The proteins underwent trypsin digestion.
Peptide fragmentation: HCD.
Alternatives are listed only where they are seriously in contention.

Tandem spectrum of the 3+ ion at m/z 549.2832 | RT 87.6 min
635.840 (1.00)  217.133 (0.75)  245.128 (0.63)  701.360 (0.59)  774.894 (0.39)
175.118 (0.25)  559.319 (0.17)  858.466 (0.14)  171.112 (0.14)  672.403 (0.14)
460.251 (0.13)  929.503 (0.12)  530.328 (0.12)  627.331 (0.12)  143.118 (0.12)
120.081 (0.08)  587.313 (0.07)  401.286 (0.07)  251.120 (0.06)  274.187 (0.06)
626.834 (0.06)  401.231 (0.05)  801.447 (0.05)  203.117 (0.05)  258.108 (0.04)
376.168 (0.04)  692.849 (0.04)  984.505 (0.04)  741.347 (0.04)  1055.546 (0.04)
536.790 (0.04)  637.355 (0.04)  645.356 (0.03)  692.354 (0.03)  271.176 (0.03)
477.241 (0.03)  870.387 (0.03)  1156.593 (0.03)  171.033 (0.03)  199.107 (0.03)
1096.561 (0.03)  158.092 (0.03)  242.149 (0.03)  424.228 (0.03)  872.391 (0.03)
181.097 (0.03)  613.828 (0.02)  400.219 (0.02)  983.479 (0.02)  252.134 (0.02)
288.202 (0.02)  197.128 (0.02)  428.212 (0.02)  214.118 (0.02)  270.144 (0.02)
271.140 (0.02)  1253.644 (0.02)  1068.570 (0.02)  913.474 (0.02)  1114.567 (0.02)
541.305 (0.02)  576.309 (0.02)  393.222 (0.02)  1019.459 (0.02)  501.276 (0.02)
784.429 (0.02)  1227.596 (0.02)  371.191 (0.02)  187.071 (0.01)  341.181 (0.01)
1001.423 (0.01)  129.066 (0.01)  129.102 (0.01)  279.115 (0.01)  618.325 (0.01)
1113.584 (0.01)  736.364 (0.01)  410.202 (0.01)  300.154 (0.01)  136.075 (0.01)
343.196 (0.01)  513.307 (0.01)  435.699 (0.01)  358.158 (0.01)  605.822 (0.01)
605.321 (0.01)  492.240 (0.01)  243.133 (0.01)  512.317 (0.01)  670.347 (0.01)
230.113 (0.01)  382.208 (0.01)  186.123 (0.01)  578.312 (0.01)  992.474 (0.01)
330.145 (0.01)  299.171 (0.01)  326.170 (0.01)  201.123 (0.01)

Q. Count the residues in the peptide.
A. Its length is 14 residues.

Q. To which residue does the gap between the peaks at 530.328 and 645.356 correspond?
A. The difference is 115.028, which corresponds to aspartate (D), residue mass 115.027.

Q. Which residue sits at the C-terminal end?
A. The residue is arginine (R).

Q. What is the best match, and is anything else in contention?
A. PFMPTAAERDEILR
ID confidence: 99%

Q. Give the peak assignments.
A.
y1+	175.118
y2+	288.202
y3+	401.286
y4+	530.328
y5+	645.356
y6++	401.231
y8++	501.276
y9++	536.790
y10++	587.313
y11++	635.840
y11+++	424.228
y12++	701.360
y13++	774.894
b2+	245.128
b3+	376.168
b13++	736.364
y1-NH3+	158.092
y2-NH3+	271.176
y4-H2O+	512.317
y4-NH3+	513.307
y6-NH3+	784.429
y7-NH3+	913.474
y8-NH3+	984.505
y9-NH3+	1055.546
y10-NH3+	1156.593
y10-H2O++	578.312
y11-NH3+	1253.644
y11-H2O++	626.834
y11-NH3++	627.331
y12-H2O++	692.354
y12-NH3++	692.849
b3-H2O+	358.158
b9-H2O+	983.479
b9-H2O++	492.240
a2+	217.133
PT-CO internal	171.112
PT-H2O internal	181.097
PT internal	199.107
EI internal	243.133
FM-CO internal	251.120
PTA-H2O internal	252.134
PTA internal	270.144
FM internal	279.115
MPT internal	330.145
PTAA internal	341.181
imm. F	120.081